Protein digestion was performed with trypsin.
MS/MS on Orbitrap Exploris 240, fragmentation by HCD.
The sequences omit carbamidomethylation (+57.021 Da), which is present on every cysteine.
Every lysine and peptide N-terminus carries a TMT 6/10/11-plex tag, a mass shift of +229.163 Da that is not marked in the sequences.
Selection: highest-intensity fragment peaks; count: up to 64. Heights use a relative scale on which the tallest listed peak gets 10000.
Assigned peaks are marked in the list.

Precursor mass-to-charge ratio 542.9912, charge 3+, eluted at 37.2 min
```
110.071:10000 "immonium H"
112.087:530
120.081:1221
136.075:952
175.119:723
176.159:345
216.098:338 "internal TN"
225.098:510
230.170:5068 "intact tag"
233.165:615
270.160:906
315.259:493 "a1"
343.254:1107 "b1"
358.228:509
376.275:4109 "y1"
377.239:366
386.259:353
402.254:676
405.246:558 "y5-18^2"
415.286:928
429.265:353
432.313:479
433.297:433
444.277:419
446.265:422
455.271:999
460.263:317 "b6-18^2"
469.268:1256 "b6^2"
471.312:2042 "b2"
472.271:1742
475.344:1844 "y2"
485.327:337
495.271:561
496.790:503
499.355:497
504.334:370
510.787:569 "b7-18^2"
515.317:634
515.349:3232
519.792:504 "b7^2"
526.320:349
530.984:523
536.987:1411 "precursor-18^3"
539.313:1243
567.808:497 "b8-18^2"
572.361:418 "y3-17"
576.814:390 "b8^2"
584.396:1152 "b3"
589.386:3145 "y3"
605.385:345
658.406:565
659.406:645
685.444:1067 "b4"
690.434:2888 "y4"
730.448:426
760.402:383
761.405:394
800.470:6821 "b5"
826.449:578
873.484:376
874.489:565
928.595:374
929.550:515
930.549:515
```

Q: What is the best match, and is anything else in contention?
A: IQLTDHTNVK (secure, 99%)

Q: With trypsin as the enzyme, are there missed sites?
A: Missed sites: 0.

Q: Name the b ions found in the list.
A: b1, b2, b3, b4, b5, b6, b7 and b8.

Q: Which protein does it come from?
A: Dipeptidyl peptidase 4 (Dpp4, P28843), residues 428 to 437.